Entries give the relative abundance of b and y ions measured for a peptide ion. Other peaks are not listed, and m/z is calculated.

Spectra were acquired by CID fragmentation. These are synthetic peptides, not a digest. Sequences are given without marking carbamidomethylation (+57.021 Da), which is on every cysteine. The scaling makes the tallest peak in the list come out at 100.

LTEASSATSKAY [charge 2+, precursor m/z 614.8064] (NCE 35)
182.081 20 y1
215.139 21 b2
253.118 37 y2
344.182 6 b3
364.185 1 y7++
381.213 18 y3
407.701 2 y8++
415.219 23 b4
443.219 1 y9++
468.245 38 y4
488.751 24 b10++
502.251 23 b5
507.741 14 y10++
524.269 100 b11++
558.264 11 y11++
569.293 63 y5
589.283 17 b6
640.330 52 y6
660.320 21 b7
727.362 68 y7
761.368 17 b8
814.394 66 y8
848.400 15 b9
885.431 42 y9
976.495 82 b10
1014.474 50 y10
1047.532 100 b11
1115.521 7 y11

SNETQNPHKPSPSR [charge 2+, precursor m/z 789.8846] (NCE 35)
262.151 1 y2
331.125 1 b3
359.204 4 y3
404.725 1 y7++
432.173 2 b4
446.236 3 y4
453.251 1 y8++
510.273 1 y9++
518.744 1 b9++
543.289 100 y5
560.231 2 b5
567.270 1 b10++
610.786 1 b11++
624.826 14 y11++
671.383 22 y6
674.274 4 b6
689.347 7 y12++
702.829 1 b13++
746.369 1 y13++
808.442 5 y7
905.495 39 y8
908.386 14 b8
1019.538 23 y9
1036.481 60 b9
1133.533 1 b10
1147.597 3 y10
1220.565 2 b11
1248.644 2 y11
1377.687 1 y12
1404.650 1 b13

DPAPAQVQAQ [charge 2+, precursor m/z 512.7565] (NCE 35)
147.076 15 y1
213.087 3 b2
218.114 41 y2
284.124 15 b3
346.172 26 y3
381.177 3 b4
445.241 65 y4
452.214 24 b5
573.299 18 y5
580.273 60 b6
644.336 4 y6
679.341 64 b7
741.389 24 y7
807.400 100 b8
812.426 1 y8
878.437 82 b9
909.479 1 y9

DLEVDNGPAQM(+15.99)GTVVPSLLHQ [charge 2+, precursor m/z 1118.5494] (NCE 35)
358.161 1 b3
397.219 2 y3
457.229 1 b4
510.303 3 y4
572.256 2 b5
597.336 3 y5
599.318 1 y11++
663.348 1 y12++
686.299 2 b6
694.388 100 y6
743.321 5 b7
747.393 3 y14++
775.903 5 y15++
793.457 49 y7
832.925 5 y16++
840.373 3 b8
890.438 9 y17++
892.525 6 y8
911.411 3 b9
939.973 13 y18++
993.573 3 y9
1004.494 9 y19++
1039.469 14 b10
1045.515 31 b20++
1050.594 16 y10
1061.036 19 y20++
1186.505 6 b11
1197.630 19 y11
1243.526 2 b12
1325.688 6 y12
1344.574 4 b13
1396.725 2 y13
1443.642 18 b14
1493.778 8 y14
1542.710 45 b15
1550.800 10 y15
1639.763 1 b16
1664.842 4 y16
1726.795 1 b17
1779.869 3 y17
1839.879 1 b18
1878.938 1 y18
1952.963 1 b19

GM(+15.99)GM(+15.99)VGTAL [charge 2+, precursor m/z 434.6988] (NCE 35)
132.102 20 y1
203.139 26 y2
205.064 2 b2
262.086 1 b3
304.187 23 y3
361.208 100 y4
409.121 72 b4
460.277 78 y5
508.189 83 b5
565.211 13 b6
607.312 3 y6
664.333 1 y7
666.259 31 b7
737.296 82 b8
811.369 1 y8

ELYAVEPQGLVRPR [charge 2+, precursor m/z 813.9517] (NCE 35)
243.134 4 b2
272.172 13 y2
406.197 7 b3
413.256 4 y7++
428.273 4 y3
461.783 100 y8++
477.234 11 b4
526.304 7 y9++
527.341 3 y4
575.838 1 y10++
576.303 13 b5
611.357 14 y11++
640.425 4 y5
678.370 2 b12++
692.888 27 y12++
697.447 12 y6
705.345 10 b6
749.430 87 y13++
802.398 5 b7
825.505 3 y7
922.558 87 y8
930.457 1 b8
987.478 2 b9
1051.601 16 y9
1100.562 2 b10
1150.669 9 y10
1199.631 2 b11
1221.706 4 y11
1355.732 17 b12
1384.770 1 y12
1452.785 5 b13
1497.854 1 y13

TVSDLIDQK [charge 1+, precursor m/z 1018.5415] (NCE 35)
288.155 1 b3
390.198 57 y3
403.182 13 b4
503.282 43 y4
516.266 33 b5
616.366 100 y5
629.350 32 b6
731.393 29 y6
744.377 67 b7
818.425 100 y7
872.436 21 b8
917.494 2 y8

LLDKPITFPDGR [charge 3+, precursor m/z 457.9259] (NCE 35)
174.087 1 y3++
175.119 1 y1
222.614 38 y4++
227.175 19 b2
232.140 14 y2
284.179 1 b5++
296.148 23 y5++
340.721 2 b6++
342.202 2 b3
347.167 12 y3
391.245 9 b7++
444.220 94 y4
451.740 1 y8++
464.779 15 b8++
470.297 1 b4
513.305 1 b9++
567.350 1 b5
570.819 3 b10++
573.301 100 y10++
591.289 13 y5
599.329 1 b11++
629.843 23 y11++
680.434 6 b6
692.336 3 y6
781.482 20 b7
805.420 1 y7
902.473 2 y8
928.550 15 b8